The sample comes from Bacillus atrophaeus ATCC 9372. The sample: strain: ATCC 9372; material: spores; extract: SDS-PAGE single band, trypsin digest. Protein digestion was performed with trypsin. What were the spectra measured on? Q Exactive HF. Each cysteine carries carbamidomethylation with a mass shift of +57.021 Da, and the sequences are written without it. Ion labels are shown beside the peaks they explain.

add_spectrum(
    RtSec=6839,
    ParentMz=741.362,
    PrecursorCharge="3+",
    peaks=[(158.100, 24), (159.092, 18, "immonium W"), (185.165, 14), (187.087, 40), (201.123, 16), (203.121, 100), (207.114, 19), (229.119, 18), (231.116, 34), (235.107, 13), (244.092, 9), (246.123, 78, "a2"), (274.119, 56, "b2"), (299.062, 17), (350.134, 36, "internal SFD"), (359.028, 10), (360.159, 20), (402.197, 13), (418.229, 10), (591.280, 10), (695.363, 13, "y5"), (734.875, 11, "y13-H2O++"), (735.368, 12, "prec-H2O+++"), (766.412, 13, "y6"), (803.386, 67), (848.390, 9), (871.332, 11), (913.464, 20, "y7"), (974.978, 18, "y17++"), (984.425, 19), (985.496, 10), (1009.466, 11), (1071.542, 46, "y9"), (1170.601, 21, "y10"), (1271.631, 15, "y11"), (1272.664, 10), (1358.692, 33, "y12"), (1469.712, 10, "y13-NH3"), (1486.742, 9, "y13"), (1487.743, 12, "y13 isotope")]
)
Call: SWSFDIQSTVSAFAEQYKK
Assignment confidence: probable
Other candidates: n/a
Modified residues: none
Formula: C102H148N24O32
Monoisotopic mass: 2221.0691 Da
Share of listed intensity explained: 45%
Backbone bonds with an ion: 9 of 18
Organism: Bacillus atrophaeus
Measured neutral mass: 2221.064 Da